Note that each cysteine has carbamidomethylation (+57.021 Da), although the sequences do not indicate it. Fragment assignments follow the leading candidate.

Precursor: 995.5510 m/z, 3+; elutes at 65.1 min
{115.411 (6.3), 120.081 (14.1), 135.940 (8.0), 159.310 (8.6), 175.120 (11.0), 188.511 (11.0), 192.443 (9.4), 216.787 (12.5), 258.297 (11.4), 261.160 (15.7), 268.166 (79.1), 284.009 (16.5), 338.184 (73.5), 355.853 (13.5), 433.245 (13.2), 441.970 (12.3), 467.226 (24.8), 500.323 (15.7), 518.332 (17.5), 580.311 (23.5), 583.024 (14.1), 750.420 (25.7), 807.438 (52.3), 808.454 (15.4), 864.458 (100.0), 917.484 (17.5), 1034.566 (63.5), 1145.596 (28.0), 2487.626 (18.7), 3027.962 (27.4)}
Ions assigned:
120.081 F immonium
175.120 y1+
261.160 internal LF
268.166 b3-H2O+
338.184 y2+
433.245 b4+
467.226 y3+
580.311 y4+
750.420 y6+
807.438 y7+
864.458 y8+
1034.566 y10+
Best hit: ATLFLPPGPGPFPGIIDIFGIGGGLLEYR
Assignment confidence: fairly confident
Elemental formula: C145H218N32O36
Calculated mass: 2983.6212 Da
Cleavages seen: 9 of 28
Neutral mass: 2983.631 Da
Stretches of unproven order: A1-F4, L5-F19, G20-I21, G24-L25

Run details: organism=Homo sapiens. Proteolysis: trypsin. Acquired with HCD fragmentation.